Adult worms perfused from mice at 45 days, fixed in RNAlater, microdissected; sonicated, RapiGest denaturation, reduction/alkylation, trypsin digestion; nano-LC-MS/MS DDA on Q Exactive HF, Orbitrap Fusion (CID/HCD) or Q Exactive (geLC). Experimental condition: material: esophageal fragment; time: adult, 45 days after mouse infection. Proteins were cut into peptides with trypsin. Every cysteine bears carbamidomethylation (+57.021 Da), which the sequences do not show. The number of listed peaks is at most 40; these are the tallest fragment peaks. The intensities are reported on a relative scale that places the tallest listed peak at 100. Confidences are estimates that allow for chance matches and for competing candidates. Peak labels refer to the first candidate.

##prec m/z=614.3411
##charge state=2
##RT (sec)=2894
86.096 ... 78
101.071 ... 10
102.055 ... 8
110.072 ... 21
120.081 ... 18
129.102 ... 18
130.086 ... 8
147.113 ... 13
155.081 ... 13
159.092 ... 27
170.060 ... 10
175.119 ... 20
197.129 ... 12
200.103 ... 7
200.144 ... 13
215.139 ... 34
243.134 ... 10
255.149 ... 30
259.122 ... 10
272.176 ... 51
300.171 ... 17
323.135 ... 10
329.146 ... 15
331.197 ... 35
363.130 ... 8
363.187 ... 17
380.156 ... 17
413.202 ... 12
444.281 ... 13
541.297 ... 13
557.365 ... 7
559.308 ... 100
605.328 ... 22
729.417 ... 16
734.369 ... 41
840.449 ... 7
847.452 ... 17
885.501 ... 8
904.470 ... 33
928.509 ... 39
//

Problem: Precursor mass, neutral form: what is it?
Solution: Taking the proton mass 1.00728 off the m/z and then multiplying by 2 gives 1226.668 Da.

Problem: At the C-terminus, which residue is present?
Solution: It is lysine (K).

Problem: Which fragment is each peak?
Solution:
* 147.113 = y1+
* 363.187 = y3+
* 559.308 = y5+
* 729.417 = y7+
* 928.509 = y9+
* 300.171 = b2+
* 129.102 = y1-H2O+
* 130.086 = y1-NH3+
* 541.297 = y5-H2O+
* 840.449 = y8-NH3+
* 272.176 = a2+
* 197.129 = internal PV
* 200.103 = internal AQ
* 413.202 = internal PVTD
* 86.096 = L/I immonium
* 101.071 = Q immonium
* 159.092 = W immonium

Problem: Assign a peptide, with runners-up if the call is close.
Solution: {"WLAQGIPVTDK": "99%"}

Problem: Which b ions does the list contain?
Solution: b2.